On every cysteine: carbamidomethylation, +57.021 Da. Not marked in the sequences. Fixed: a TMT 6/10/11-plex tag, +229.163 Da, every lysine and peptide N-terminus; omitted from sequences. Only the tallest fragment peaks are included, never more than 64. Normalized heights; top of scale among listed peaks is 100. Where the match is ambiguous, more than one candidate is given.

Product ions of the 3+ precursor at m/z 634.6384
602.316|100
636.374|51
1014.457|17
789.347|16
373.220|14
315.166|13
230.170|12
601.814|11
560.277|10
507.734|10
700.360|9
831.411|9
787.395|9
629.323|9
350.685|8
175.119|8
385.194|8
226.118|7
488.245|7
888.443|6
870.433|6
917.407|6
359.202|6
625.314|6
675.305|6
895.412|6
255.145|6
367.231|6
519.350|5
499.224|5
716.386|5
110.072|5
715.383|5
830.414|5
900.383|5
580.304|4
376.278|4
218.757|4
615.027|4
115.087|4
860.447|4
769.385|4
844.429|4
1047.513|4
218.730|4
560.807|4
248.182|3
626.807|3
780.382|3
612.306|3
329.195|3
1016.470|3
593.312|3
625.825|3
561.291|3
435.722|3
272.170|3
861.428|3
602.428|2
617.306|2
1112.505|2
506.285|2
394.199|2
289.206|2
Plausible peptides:
* HFDASTPQNDSNPSR | almost certain
Mods: only the fixed ones
Precursor error: +3.5 ppm
Explained intensity: 38%
Residues the ladder does not order: F2-D3, S11-N12, P13-S14
Labelled peaks:
110.072 → immonium H
175.119 → y1
230.170 → intact tag
315.166 → b3++
350.685 → b4++
359.202 → y3
367.231 → b1
385.194 → b5-H2O++
394.199 → b5++
435.722 → b6-H2O++
499.224 → y9-NH3++
507.734 → y9++
560.277 → y5
629.323 → b3
675.305 → y6
700.360 → b4
769.385 → b5-H2O
787.395 → b5
789.347 → y7
860.447 → a6
870.433 → b6-H2O
888.443 → b6
900.383 → y8-NH3
917.407 → y8
1014.457 → y9

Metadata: Source species: Rattus norvegicus. Sample details: material: adenohypophysis; multiplexed conditions: negative control and GnRH (gonadorelin) treated. For digestion, trypsin was used. Spectra from Q Exactive HF, fragmentation method HCD.